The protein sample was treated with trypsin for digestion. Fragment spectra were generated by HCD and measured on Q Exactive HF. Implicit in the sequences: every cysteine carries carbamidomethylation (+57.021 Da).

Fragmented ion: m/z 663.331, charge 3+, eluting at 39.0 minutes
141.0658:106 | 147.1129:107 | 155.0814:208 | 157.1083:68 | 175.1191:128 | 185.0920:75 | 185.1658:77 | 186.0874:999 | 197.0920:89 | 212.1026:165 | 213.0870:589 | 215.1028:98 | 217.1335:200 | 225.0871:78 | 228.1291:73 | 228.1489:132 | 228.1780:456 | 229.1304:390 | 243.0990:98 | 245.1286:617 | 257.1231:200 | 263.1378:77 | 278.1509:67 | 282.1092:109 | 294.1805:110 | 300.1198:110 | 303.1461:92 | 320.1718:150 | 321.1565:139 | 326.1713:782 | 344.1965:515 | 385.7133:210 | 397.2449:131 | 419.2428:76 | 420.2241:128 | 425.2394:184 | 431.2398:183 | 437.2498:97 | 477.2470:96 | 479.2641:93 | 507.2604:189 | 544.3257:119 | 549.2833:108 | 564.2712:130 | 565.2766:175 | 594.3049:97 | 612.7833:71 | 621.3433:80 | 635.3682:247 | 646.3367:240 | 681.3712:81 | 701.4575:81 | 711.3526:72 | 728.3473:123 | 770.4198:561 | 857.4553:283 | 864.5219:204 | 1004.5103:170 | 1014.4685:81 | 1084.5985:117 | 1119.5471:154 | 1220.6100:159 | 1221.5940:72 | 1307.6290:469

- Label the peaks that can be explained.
  y1 (147.11); b3 (186.09); a4 (229.13); b4 (257.12); y2 (294.18); internal-PDL (326.17); y6^2+ (385.71); y7-H2O^2+ (420.22); internal-PDLV (425.24); y3 (431.24); internal-PELH (477.25); y4 (544.33); y6 (770.42); y7 (857.46); y8 (1004.51); y9 (1119.55); y11 (1307.63)

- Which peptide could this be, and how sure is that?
  - GAGAPDLVSTDFSPELHFK 0.99

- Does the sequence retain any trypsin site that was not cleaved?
  No site was missed.

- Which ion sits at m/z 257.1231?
  Peak at m/z 257.1231, assigned b4: the first 4 residues (GAGA), charge 1+.

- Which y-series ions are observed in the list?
  y1, y2, y3, y4, y6, y7, y8, y9 and y11.

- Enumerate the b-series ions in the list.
  b3 and b4.